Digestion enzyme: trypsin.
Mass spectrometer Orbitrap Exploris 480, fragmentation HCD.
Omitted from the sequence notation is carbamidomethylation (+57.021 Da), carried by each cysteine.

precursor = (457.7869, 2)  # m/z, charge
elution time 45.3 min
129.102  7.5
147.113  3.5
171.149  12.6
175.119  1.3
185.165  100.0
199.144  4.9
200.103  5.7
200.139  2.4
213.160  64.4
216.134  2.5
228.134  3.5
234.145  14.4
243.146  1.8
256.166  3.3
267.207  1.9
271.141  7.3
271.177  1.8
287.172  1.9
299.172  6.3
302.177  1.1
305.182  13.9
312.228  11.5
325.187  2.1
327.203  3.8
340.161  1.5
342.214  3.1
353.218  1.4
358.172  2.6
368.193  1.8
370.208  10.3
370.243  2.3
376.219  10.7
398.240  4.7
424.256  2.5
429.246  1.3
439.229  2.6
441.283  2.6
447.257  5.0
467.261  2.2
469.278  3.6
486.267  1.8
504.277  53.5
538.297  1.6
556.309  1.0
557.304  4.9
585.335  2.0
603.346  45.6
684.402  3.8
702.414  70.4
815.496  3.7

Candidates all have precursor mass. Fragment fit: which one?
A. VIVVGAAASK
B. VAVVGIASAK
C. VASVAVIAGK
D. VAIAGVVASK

Best fit: A

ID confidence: confident, 99%
Fragment assignments: 129.10: y1-H2O | 147.11: y1 | 171.15: internal VV-CO | 185.17: a2 | 199.14: internal VV | 200.10: internal GAA | 213.16: b2 | 216.13: y2-H2O | 228.13: internal VGA | 234.15: y2 | 256.17: internal VVG | 271.14: internal GAAA | 287.17: y3-H2O | 299.17: internal VGAA | 302.18: y7++ | 305.18: y3 | 312.23: b3 | 327.20: internal VVGA | 376.22: y4 | 429.25: y5-H2O | 447.26: y5 | 486.27: y6-H2O | 504.28: y6 | 585.34: y7-H2O | 603.35: y7 | 684.40: y8-H2O | 702.41: y8 | 815.50: y9